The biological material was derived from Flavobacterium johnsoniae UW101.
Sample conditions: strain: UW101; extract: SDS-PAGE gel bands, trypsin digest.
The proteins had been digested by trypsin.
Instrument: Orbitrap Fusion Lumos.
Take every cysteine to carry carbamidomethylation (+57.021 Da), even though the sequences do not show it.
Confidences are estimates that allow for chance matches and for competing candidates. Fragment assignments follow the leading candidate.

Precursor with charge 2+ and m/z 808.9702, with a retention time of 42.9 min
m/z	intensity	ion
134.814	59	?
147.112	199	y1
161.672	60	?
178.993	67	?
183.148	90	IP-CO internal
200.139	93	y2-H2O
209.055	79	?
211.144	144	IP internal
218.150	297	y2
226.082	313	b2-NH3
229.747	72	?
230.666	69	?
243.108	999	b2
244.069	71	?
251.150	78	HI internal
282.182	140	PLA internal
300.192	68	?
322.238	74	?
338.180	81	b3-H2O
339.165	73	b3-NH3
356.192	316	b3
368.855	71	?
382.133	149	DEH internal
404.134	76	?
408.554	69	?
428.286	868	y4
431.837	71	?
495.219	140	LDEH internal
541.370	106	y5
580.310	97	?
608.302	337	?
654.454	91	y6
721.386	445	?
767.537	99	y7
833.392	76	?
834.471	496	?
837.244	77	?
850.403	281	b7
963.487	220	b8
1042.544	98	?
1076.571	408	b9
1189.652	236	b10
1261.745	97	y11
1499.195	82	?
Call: NQILDEHILIPLAK (confidence 99%)
Explained intensity: 68%
Bonds covered: 8 of 13
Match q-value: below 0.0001
Protein's organism: Flavobacterium johnsoniae
Order not shown by the fragments: N1-Q2, L4-H7, P11-L12